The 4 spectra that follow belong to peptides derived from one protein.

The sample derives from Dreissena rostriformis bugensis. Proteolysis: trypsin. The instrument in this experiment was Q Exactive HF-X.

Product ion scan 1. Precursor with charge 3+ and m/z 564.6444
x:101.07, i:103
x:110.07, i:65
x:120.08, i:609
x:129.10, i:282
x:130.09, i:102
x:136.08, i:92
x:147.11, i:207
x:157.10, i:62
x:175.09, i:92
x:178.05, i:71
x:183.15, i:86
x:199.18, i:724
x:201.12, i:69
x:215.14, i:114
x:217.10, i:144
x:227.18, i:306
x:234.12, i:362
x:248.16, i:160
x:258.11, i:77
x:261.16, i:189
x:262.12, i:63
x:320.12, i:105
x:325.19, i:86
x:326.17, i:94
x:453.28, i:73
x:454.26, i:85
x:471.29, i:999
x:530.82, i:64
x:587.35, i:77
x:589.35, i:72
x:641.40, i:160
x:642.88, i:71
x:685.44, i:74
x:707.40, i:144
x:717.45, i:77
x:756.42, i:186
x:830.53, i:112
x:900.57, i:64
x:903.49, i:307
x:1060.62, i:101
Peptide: NFQELTELKEVLTK
Confidence: 99%
Assignments: immonium Q = 101.07; immonium F = 120.08; y1-H2O = 129.10; y1-NH3 = 130.09; y1 = 147.11; LT internal = 215.14; a2 = 234.12; y2 = 248.16; QE internal = 258.11; b2 = 262.12; y8-H2O(2+) = 471.29; y9(2+) = 530.82; y10(2+) = 587.35; y5 = 589.35; y11-H2O(2+) = 642.88; y12-NH3(2+) = 707.40; y6 = 717.45; y7 = 830.53; y9 = 1060.62

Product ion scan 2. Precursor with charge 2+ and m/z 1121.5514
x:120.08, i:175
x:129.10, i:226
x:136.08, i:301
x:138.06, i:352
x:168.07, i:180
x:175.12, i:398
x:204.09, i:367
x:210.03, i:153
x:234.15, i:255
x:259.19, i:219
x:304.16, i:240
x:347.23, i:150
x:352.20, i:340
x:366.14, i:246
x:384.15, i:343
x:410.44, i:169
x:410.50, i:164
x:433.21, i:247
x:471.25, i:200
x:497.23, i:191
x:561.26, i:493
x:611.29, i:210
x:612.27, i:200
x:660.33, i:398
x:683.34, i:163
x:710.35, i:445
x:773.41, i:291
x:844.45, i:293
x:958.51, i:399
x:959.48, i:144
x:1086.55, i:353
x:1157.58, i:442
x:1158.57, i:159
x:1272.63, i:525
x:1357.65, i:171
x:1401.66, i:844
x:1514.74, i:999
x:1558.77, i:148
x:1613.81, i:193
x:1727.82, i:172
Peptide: EQSGLNVIEDAQNALVQEER
Confidence: 99%
Assignments: y1 = 175.12; y2 = 304.16; b4-H2O = 384.15; y3 = 433.21; b5-H2O = 497.23; y4 = 561.26; b6-H2O = 611.29; b6-NH3 = 612.27; y5 = 660.33; b7-H2O = 710.35; y6 = 773.41; y7 = 844.45; y8 = 958.51; y9 = 1086.55; y10 = 1157.58; y11 = 1272.63; y12 = 1401.66; y13 = 1514.74; y14 = 1613.81

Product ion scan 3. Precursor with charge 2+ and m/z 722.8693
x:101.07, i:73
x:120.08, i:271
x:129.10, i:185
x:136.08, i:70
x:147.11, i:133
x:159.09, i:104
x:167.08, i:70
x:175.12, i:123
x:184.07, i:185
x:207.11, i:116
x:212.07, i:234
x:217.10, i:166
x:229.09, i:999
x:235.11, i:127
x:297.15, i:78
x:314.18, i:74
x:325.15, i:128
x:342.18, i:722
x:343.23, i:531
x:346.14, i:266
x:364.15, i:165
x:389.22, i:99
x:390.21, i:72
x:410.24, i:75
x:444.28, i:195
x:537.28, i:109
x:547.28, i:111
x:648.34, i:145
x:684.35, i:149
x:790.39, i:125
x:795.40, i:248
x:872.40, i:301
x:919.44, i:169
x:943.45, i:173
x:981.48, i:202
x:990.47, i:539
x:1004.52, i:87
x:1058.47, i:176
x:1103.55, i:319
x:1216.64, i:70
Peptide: NNLIAEC(cam)WTPVK
Confidence: 99%
Assignments: y1-H2O = 129.10; y1 = 147.11; immonium W = 159.09; b2-NH3 = 212.07; b2 = 229.09; a3 = 314.18; b3-NH3 = 325.15; b3 = 342.18; y3 = 343.23; y4 = 444.28; y6 = 790.39; y7 = 919.44; y8 = 990.47; y9 = 1103.55; y10 = 1216.64

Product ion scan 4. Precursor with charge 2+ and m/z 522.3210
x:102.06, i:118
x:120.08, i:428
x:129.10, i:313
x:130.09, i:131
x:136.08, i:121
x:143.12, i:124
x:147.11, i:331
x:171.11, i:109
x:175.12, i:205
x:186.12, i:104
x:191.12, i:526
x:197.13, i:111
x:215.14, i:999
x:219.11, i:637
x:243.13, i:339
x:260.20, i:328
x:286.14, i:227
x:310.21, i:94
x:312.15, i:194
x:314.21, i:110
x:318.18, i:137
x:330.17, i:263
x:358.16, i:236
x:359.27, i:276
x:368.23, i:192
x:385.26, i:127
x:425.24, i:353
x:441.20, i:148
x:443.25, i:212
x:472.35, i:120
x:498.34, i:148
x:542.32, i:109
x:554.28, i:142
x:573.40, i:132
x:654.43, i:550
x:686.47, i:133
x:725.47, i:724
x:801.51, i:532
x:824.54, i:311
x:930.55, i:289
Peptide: LEDLTIVLK
Confidence: 99%
Assignments: immonium E = 102.06; y1-H2O = 129.10; y1-NH3 = 130.09; y1 = 147.11; a2 = 215.14; b2 = 243.13; y2 = 260.20; TIV internal = 314.21; a3 = 330.17; b3 = 358.16; y3 = 359.27; DLTI internal = 443.25; y4 = 472.35; b5-H2O = 554.28; y5 = 573.40; y6 = 686.47; y7 = 801.51; y8 = 930.55

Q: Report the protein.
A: V-type proton ATPase subunit a (DPMN_026949, A0A9D4RD15, Dreissena polymorpha).

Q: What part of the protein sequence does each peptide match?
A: NFQELTELKEVLTK (121-134), EQSGLNVIEDAQNALVQEER (141-160), LEDLTIVLK (264-272), NNLIAECWTPVK (316-327).

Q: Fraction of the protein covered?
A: Sequence coverage: 55/886 residues, 6%.